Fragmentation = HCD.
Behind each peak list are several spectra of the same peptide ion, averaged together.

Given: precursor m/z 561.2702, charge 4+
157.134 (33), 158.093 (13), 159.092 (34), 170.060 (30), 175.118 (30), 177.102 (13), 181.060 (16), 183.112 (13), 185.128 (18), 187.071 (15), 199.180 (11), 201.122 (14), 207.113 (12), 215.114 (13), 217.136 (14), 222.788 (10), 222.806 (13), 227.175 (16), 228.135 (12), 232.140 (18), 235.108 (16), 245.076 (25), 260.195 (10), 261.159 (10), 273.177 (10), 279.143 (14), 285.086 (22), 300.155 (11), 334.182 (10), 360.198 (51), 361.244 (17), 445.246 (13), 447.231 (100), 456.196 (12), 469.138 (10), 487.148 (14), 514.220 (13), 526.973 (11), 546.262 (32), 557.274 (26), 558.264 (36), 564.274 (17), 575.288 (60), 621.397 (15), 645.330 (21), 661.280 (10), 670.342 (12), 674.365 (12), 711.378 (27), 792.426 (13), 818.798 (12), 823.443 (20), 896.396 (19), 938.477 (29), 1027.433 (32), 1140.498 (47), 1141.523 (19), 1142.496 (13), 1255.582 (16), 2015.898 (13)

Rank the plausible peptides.
ALC[Carbamidomethyl]DEHGIMLIADEVQSGAGR - 99%

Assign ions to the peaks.
447.231 y5
575.288 y6
360.198 y4
558.264 y6-NH3
157.134 a2
1027.433 b9
175.118 y1
557.274 y6-H2O
245.076 internal DE
896.396 b8
185.128 b2
232.140 y2
227.175 internal LI
187.071 internal AD
279.143 y6-H2O^2
514.220 b9^2
215.114 y2-NH3
158.093 y1-NH3
228.135 internal VQ
199.180 internal LI-CO
300.155 internal IAD

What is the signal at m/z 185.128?
m/z 185.128 is b2: the first 2 residues (AL), charge 1+.

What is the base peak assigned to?
m/z 447.231 is identified as y5, representing the last 5 residues (SGAGR), charge 1+.

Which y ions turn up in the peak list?
y1, y2, y4, y5 and y6.

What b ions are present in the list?
b2, b8 and b9.